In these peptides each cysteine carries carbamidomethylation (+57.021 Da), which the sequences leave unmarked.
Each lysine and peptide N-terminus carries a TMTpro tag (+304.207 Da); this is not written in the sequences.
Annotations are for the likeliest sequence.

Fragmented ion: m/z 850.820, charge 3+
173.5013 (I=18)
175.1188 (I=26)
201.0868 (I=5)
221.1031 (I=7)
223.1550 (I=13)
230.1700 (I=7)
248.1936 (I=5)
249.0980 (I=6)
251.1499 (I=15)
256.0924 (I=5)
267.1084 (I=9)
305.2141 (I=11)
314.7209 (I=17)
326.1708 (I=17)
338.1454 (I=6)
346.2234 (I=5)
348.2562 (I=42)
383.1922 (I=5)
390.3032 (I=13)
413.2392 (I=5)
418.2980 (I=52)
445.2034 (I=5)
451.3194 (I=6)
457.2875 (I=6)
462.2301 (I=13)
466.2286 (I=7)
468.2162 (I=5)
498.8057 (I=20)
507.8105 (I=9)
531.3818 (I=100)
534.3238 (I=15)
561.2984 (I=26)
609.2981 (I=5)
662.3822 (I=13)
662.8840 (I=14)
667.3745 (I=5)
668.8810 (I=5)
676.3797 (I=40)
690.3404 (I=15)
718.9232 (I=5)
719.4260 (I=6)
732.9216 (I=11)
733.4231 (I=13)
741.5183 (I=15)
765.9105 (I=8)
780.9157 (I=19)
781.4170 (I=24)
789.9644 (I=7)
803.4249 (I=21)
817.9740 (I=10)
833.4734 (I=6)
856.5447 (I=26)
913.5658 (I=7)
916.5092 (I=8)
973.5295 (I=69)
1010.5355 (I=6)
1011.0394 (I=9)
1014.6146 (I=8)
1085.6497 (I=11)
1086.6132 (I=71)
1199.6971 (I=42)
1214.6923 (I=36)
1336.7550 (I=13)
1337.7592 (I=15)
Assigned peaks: 175.1188 [y1]; 462.2301 [y4]; 561.2984 [y5]; 690.3404 [y6]; 803.4249 [y7]; 916.5092 [y8]; 973.5295 [y9]; 1086.6132 [y10]; 1199.6971 [y11]; 1336.7550 [y12]; 668.8810 [y12^2+]; 1010.5355 [y19^2+]; 418.2980 [b1]; 531.3818 [b2]; 741.5183 [b4]; 856.5447 [b5]; 913.5658 [b6]; 1014.6146 [b7]; 1085.6497 [b8]; 1214.6923 [b9]; 676.3797 [b10^2+]; 732.9216 [b11^2+]; 817.9740 [b13^2+]; 445.2034 [y4-NH3]; 667.3745 [b10-H2O^2+]; 390.3032 [a1]; 201.0868 [AE internal]; 223.1550 [HL-CO internal]; 249.0980 [EH-H2O internal]; 251.1499 [HL internal]; 267.1084 [EH internal]; 326.1708 [PLD internal]; 338.1454 [AEH internal]; 383.1922 [PLDG internal]; 413.2392 [GLLE internal]; 305.2141 [intact tag]; 733.4231 [b11^2+ isotope]; 1011.0394 [y19^2+ isotope]; 1337.7592 [y12 isotope]
ID: ILPLDGTAEHLLGLLEVGTER
Confidence in the match: 99%
Monoisotopic mass: 2549.4389 Da
Intensity explained: 74%
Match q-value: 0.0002
Order taken from the database: P3-L4, G18-E20

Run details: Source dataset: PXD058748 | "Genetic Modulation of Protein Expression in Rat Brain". Sample origin: Rattus norvegicus. The sample: material: whole brain. Protease for the digest: trypsin. MS2 spectra: HCD, acquired on Orbitrap Fusion.